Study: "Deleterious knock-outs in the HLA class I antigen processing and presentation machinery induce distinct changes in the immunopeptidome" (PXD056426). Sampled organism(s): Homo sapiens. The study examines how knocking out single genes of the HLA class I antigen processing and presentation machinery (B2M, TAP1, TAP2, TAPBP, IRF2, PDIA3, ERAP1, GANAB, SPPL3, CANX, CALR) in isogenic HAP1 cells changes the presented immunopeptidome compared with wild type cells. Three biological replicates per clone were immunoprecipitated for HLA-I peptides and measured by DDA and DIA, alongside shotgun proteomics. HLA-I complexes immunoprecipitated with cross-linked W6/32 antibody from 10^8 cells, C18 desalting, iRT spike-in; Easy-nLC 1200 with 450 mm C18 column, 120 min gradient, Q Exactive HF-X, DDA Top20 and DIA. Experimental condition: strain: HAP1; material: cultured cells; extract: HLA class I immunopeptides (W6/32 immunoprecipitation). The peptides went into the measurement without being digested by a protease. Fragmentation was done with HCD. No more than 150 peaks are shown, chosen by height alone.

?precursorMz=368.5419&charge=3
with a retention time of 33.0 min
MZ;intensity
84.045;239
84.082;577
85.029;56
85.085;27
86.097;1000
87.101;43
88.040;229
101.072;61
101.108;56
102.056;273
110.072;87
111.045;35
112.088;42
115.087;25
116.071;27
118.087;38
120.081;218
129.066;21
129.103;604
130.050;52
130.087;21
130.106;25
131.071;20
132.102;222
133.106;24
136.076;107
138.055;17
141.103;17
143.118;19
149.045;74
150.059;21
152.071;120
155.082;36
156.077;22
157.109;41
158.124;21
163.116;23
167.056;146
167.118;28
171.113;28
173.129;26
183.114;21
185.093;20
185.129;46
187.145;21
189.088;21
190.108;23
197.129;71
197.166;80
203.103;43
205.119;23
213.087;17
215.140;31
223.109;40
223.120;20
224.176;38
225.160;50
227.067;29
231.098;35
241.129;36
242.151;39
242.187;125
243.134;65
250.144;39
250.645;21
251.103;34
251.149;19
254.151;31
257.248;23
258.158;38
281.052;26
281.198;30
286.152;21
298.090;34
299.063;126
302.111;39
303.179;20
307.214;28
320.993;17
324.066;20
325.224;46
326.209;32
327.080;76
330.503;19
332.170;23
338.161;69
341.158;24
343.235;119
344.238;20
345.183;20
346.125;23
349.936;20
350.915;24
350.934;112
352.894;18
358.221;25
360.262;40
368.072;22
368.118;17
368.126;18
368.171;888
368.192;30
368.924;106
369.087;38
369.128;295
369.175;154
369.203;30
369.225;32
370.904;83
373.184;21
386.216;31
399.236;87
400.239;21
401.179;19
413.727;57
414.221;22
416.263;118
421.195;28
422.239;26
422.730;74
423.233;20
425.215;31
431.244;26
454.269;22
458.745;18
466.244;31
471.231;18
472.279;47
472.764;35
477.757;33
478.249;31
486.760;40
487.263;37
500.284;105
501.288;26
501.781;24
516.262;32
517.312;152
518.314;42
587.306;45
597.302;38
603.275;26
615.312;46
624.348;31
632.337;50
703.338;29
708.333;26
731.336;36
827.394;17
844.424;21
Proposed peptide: KLTEDTRQL (prob. 0.99)
Modifications: none
Formula: C46H82N14O17
Calculated mass: 1102.5982 Da
Intensity explained: 44%
Backbone bonds with an ion: 7 of 8
Protein: U6 snRNA-associated Sm-like protein LSm7 (LSM7, Q9UK45)
Location: 63-71
Species: Homo sapiens
Order not fixed by the main ion series: K1-L2
Marked peaks:
  132.102 y1
  416.263 y3
  517.312 y4
  632.337 y5
  242.187 b2
  343.235 b3
  472.279 b4
  587.306 b5
  422.730 b7^2
  486.760 b8^2
  242.151 y2-H2O
  243.134 y2-NH3
  399.236 y3-NH3
  500.284 y4-NH3
  615.312 y5-NH3
  844.424 y7-H2O
  224.176 b2-H2O
  225.160 b2-NH3
  325.224 b3-H2O
  326.209 b3-NH3
  163.116 b3-H2O^2
  454.269 b4-H2O
  413.727 b7-H2O^2
  414.221 b7-NH3^2
  477.757 b8-H2O^2
  478.249 b8-NH3^2
  101.108 a1
  346.125 int(TED)
  373.184 int(DTR)
  386.216 int(TRQ)
  84.045 imm E-H2O
  84.082 imm K-NH3
  86.097 imm L/I
  88.040 imm D
  101.072 imm Q
  102.056 imm E
  112.088 imm R-NH3
  85.085 imm K-NH3 iso1
  87.101 imm L/I iso1
  133.106 y1 iso1
  344.238 b3 iso1
  400.239 y3-NH3 iso1
  423.233 b7^2 iso1
  487.263 b8^2 iso1
  501.288 y4-NH3 iso1
  518.314 y4 iso1